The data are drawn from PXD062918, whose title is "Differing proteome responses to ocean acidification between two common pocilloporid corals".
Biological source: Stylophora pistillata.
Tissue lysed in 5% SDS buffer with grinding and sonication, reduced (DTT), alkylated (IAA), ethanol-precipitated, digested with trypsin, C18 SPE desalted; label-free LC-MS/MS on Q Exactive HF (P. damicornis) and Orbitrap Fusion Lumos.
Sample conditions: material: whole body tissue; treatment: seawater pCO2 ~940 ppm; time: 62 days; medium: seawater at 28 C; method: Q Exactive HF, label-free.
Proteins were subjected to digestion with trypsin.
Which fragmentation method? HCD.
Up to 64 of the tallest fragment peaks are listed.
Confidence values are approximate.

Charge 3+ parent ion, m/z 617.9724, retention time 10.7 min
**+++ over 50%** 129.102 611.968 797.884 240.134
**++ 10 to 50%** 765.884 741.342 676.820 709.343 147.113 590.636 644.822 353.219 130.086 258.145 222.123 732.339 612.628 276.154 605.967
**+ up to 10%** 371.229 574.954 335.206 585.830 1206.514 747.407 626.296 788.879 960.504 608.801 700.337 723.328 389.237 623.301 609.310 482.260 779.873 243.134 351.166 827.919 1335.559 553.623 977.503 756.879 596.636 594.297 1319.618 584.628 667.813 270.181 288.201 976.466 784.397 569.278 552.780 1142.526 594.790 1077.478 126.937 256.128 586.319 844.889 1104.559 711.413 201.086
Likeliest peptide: EKLETM[+15.9949]ATEREELEK (very high)
Modifications: oxidation on M6
Explained intensity: 77%
Protein: Spectrin alpha chain, non-erythrocytic 1 (Sptan1, A0A2B4S4N9)
Location: 1482-1496
Taxon: Stylophora pistillata
Fragment annotation: 129.102: y1-H2O; 130.086: y1-NH3; 147.113: y1; 240.134: b2-H2O; 243.134: int LE; 258.145: b2; 276.154: y2; 353.219: b3-H2O; 371.229: b3; 389.237: y3; 482.260: b4-H2O; 552.780: y9^2+; 574.954: y14^3+; 594.297: y10-CH4SO^2+; 596.636: precursor-CH4SO^3+; 611.968: precursor-H2O^3+; 626.296: y10^2+; 644.822: y11-CH4SO^2+; 667.813: b11^2+; 676.820: y11^2+; 709.343: y12-CH4SO^2+; 723.328: b12-H2O^2+; 732.339: b12^2+; 741.342: y12^2+; 765.884: y13-CH4SO^2+; 779.873: b13-H2O^2+; 788.879: b13^2+; 797.884: y13^2+; 844.889: b14-NH3^2+; 1104.559: y9